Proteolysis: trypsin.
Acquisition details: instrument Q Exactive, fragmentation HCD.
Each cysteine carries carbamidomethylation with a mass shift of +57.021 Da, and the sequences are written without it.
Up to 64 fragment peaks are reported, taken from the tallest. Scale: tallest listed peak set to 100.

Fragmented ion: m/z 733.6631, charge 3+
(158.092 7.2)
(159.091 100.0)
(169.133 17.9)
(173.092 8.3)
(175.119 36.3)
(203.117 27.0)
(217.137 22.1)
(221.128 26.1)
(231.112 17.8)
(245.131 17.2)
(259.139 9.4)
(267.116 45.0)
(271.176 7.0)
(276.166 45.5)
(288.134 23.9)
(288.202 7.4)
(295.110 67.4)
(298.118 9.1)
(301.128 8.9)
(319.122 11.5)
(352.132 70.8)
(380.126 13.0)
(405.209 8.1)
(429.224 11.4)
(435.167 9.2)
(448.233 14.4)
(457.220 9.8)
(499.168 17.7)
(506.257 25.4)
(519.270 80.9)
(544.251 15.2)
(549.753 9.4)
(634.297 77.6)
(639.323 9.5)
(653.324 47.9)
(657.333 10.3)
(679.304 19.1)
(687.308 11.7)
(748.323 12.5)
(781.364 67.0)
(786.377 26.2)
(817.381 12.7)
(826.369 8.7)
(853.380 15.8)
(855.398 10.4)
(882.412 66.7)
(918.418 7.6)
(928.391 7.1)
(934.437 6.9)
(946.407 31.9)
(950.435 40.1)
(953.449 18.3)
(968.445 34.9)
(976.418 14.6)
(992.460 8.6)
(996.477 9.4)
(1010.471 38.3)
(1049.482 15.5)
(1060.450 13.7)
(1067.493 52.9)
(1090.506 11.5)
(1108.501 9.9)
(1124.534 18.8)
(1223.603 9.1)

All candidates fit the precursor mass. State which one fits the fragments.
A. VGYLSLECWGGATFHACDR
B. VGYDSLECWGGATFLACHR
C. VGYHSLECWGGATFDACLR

Best fit: C

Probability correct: 0.99
Assignments:
- 159.091: W immonium
- 519.270: y4
- 634.297: y5
- 781.364: y6
- 882.412: y7
- 1067.493: y10
- 1010.471: y9
- 175.119: y1
- 946.407: b8
- 786.377: b7
- 953.449: y8
- 1049.482: y10-H2O
- 544.251: b5
- 448.233: y3
- 429.224: a4
- 657.333: b6
- 457.220: b4
- 639.323: b6-H2O
- 301.128: internal YH
- 992.460: y9-H2O
- 173.092: internal AT
- 918.418: a8
- 288.202: y2
- 158.092: y1-NH3
- 928.391: b8-H2O
- 271.176: y2-NH3